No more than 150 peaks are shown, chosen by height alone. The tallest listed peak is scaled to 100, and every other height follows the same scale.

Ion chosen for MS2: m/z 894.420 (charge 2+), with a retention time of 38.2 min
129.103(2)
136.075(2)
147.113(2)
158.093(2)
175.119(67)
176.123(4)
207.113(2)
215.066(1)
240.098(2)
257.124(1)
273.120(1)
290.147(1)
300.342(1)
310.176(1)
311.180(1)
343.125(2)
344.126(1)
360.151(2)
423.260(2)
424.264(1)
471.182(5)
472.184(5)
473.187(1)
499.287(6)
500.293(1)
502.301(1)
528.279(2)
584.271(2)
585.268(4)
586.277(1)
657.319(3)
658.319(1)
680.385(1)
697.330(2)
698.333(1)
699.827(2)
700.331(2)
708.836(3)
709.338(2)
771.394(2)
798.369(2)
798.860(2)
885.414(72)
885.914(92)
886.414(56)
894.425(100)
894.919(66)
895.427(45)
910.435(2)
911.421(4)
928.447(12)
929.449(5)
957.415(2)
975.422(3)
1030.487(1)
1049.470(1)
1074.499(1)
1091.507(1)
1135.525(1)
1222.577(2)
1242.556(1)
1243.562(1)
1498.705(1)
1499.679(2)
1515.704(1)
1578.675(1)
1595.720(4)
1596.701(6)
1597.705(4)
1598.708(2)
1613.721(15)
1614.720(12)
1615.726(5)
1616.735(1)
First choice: ELERERDYPFYDR
Confidence: high, 99%
Alternatives: none found
Calculated monoisotopic mass: 1786.8275 Da | Intensity explained: 91% | Backbone bonds with an ion: 8 of 12 | Protein's organism: Mus musculus | Observed mass: 1786.825 Da
Fragment annotation:
  894.43 precursor++
  885.91 precursor-NH3++
  885.41 precursor-H2O++
  175.12 y1
  894.92 precursor++ isotope
  886.41 precursor-NH3++ isotope
  895.43 precursor++ 2nd isotope
  1613.72 b12
  1614.72 b12 isotope
  928.45 b7
  1596.70 b12-NH3
  1615.73 b12 2nd isotope
  929.45 b7 isotope
  1595.72 b12-H2O
  911.42 b7-NH3
  176.12 y1 isotope
  1597.71 b12-NH3 isotope
  657.32 b5
  975.42 y7
  708.84 y10++
  697.33 y5
  700.33 y10-H2O++ isotope
  528.28 b4
  136.08 imm(Y)
  158.09 y1-NH3
  910.44 b7-H2O
  957.42 y7-H2O
  699.83 y10-H2O++
  709.34 y10++ isotope
  1598.71 b12-NH3 2nd isotope
  658.32 b5 isotope
  290.15 y2
  698.33 y5 isotope
  273.12 y2-NH3
  1091.51 b8
  1616.74 b12 3rd isotope
  1242.56 y9-H2O
  1243.56 y9-H2O isotope
  1498.71 b11

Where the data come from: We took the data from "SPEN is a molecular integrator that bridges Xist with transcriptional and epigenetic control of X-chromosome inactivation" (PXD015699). The sample derives from Mus musculus. Sample details: material: nuclear extract; extract: GFP-trap immunoprecipitate. Enzyme: trypsin. Which instrument and fragmentation? Q Exactive HF-X and HCD.